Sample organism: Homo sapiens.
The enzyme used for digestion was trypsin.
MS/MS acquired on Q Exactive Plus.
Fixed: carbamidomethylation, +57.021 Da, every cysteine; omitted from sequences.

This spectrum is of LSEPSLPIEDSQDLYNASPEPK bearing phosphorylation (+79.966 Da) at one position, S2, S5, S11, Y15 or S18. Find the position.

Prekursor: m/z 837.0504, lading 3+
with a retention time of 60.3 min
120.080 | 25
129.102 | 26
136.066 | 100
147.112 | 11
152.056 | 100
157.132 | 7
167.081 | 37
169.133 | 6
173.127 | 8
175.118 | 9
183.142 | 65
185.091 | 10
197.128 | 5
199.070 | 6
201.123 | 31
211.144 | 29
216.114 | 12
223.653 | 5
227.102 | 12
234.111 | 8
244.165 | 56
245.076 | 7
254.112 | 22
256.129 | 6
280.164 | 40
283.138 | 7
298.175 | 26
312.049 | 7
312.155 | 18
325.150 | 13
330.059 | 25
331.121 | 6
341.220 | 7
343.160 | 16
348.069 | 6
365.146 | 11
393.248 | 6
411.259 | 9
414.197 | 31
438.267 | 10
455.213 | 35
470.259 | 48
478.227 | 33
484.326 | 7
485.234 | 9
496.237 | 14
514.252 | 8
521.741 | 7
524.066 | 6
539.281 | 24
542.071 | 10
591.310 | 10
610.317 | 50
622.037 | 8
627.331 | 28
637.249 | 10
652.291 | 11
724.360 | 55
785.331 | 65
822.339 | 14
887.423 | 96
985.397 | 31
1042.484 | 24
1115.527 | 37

With the modification on S18 there is a fit to y5 at 637.249 and y7 at 822.339; with it on Y15 there is not. The site that agrees with y5 at 637.249, y7 at 822.339 and y8 at 985.397 is S18 and not S11. b6 at 627.331, y7 at 822.339 and y8 at 985.397 will fit S18 but will not fit S5. Assigned site S18: LSEPSLPIEDSQDLYNAS[+79.9663]PEPK.

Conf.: very strong
Matched peaks:
129.10 y1-18
147.11 y1
173.13 a2
201.12 b2
244.17 y2
280.16 int(PSL-18)
298.18 int(PSL)
312.16 b3-18
331.12 int(DSQ)
411.26 int(SLPI)
455.21 int(PIED)
470.26 y4
496.24 b5-18
514.25 b5
539.28 y5-98
610.32 y6-98
627.33 b6
637.25 y5
724.36 y7-98
822.34 y7
887.42 y8-98
985.40 y8
1115.53 y10-98